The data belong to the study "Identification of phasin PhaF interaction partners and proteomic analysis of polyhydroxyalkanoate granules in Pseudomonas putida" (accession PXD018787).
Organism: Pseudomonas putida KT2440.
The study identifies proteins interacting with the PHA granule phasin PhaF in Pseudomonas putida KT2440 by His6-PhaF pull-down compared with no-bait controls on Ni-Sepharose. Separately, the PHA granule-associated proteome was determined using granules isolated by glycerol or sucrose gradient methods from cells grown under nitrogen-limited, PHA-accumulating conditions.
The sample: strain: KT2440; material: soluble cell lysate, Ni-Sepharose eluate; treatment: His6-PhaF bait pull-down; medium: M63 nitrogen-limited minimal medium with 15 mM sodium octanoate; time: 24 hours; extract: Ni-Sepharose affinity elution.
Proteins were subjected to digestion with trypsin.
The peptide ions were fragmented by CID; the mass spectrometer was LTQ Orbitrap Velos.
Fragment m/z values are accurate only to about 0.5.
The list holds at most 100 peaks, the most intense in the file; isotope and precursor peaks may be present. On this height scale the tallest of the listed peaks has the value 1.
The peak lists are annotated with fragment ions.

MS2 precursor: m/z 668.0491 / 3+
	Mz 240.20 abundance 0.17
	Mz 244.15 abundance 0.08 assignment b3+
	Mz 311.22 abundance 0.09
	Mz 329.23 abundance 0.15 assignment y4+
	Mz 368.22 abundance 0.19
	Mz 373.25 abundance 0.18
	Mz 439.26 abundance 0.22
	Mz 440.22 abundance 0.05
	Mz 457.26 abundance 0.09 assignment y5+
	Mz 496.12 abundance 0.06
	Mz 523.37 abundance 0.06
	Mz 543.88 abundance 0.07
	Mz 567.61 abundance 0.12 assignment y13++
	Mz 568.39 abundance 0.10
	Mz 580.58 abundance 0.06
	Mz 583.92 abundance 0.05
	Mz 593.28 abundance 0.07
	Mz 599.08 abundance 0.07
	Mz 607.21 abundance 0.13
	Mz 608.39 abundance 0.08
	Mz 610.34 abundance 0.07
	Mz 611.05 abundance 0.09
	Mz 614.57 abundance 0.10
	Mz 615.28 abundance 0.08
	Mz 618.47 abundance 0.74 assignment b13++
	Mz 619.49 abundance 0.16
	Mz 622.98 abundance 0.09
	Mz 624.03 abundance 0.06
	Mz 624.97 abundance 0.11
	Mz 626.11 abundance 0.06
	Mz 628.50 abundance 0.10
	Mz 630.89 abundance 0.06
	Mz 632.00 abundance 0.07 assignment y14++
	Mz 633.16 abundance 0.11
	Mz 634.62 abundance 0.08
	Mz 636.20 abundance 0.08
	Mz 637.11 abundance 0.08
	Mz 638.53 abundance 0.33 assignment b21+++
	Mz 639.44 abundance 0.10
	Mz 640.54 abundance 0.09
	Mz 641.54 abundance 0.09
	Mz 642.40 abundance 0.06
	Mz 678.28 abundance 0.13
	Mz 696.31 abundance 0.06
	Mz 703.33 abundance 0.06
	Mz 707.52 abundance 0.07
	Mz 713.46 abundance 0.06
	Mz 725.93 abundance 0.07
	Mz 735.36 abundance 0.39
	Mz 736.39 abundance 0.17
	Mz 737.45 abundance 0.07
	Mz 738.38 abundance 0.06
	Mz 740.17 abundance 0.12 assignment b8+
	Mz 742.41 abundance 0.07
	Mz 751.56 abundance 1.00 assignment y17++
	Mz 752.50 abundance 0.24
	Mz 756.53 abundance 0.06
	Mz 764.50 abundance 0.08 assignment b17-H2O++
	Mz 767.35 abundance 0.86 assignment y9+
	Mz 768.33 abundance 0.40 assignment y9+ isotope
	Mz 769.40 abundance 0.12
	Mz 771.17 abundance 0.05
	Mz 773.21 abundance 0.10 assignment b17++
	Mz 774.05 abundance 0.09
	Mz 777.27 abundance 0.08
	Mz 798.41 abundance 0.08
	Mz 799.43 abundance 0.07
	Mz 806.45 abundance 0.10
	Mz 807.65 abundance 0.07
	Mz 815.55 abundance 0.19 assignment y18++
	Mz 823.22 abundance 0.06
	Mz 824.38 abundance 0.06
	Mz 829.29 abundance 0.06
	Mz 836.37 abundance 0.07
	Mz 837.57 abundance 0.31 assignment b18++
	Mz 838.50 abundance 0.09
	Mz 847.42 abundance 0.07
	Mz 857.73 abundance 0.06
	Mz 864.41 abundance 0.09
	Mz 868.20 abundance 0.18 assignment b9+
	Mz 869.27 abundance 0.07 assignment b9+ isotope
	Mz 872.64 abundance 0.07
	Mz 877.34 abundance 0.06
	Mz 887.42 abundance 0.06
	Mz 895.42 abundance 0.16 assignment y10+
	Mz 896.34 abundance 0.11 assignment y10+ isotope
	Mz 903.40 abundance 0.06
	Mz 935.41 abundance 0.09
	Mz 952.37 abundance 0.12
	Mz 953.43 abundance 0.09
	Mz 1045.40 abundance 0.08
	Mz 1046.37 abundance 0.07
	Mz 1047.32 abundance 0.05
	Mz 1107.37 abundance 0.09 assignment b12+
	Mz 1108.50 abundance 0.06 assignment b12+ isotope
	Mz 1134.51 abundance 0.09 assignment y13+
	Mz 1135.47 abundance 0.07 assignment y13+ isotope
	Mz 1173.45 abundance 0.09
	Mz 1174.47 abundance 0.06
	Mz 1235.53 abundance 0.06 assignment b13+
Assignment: TAAEKPAAKPAAKPAAAKPAAA
Posterior probability: 0.99
PTMs: none; Molecular formula: C89H152N26O26; Calculated monoisotopic mass: 2001.1371 Da; Matched intensity: 45%; Source protein: Polyhydroxyalkanoate granule-associated protein GA2 (PP_5007, Q88D21); Protein positions: 187-208; Measured neutral mass: 2001.125 Da; Cleavage: one end was not made by the enzyme; Order not fixed by the main ion series: T1-A3, P6-A8, P10-A12, P14-A17, P19-A21